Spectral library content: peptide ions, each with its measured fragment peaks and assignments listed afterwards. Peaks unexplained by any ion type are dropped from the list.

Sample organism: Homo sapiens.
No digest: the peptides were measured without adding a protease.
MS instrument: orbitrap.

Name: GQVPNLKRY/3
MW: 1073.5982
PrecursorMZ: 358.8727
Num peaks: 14
84.045 6 imm(Q-NH3)
86.097 60 imm(L/I)
136.075 10 imm(Y)
158.093 2 a2
169.061 10 b2-NH3
186.087 14 b2
466.277 9 y3
579.361 15 y4
676.375 7 y5-NH3
693.402 35 y5
773.430 12 y6-NH3
790.456 100 y6
889.525 8 y7
1000.554 9 y8-NH3
Posterior probability: 99%

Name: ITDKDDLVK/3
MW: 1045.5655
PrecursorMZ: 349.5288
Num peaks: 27
74.059 8 y1++
84.081 21 imm(K-NH3)
86.097 100 imm(L/I)
88.040 1 imm(D)
129.102 27 y1-H2O
130.086 15 y1-NH3
147.113 25 y1
187.143 3 a2
189.086 4 internal TD-CO
199.070 1 internal TD-H2O
217.082 5 internal TD
228.169 1 y2-H2O
246.180 5 y2
344.144 5 internal DDL
359.264 4 y3
458.238 5 y8-H2O++
472.235 2 internal KDDL
474.182 1 internal DKDD
474.290 3 y4
571.304 3 y5-H2O
589.320 12 y5
670.302 1 b6-H2O
688.316 8 b6
717.409 14 y6
832.431 14 y7
933.486 18 y8
1046.568 13 precursor
Posterior probability: 99%

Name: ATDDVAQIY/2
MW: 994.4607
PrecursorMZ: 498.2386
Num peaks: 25
72.081 29 imm(V)
74.061 4 imm(T)
84.045 12 imm(Q-NH3)
86.097 100 imm(L/I)
136.076 58 imm(Y)
145.097 6 a2
155.081 3 b2-H2O
173.092 10 b2
182.081 69 y1
200.103 13 internal AQ
286.140 3 internal DVA
295.165 13 y2
299.172 3 internal VAQ
313.188 3 internal AQI
330.130 6 internal DDV
332.109 7 internal TDD
385.136 2 b4-H2O
401.168 5 internal DDVA
403.143 13 b4
484.205 9 b5-H2O
502.213 17 b5
555.240 5 b6-H2O
573.249 9 b6
683.302 3 b7-H2O
701.310 4 b7
Posterior probability: 99%

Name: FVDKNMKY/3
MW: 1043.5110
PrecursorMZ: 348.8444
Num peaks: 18
84.081 10 imm(K-NH3)
88.039 2 imm(D)
120.081 100 imm(F)
136.076 20 imm(Y)
182.081 8 y1
219.150 8 a2
310.176 4 y2
342.182 3 y5++
358.171 3 internal DKN
374.185 1 internal KNM
391.185 1 y6-NH3++
399.693 4 y6++
489.212 2 internal DKNM
555.259 3 y4
683.356 2 y5
798.384 5 y6
880.428 2 y7-NH3
897.451 4 y7
Posterior probability: 99%

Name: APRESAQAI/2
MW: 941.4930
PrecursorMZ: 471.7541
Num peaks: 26
70.066 20 imm(P)
84.045 18 imm(E-H2O)
86.097 73 imm(L/I)
101.071 24 imm(Q)
102.055 3 imm(E)
132.102 56 y1
200.102 5 internal AQ
203.138 41 y2
297.653 4 b6-H2O++
306.659 5 b6++
313.188 3 y3-H2O
325.197 3 b3
361.685 3 b7-H2O++
406.205 5 b8++
454.237 3 b4
523.259 3 b5-H2O
541.271 10 b5
584.314 25 a6
612.308 41 b6
669.328 29 internal PRESAQ
712.371 24 a7
723.339 25 b7-NH3
740.367 100 b7
783.409 28 a8
794.376 8 b8-NH3
811.404 36 b8
Posterior probability: 99%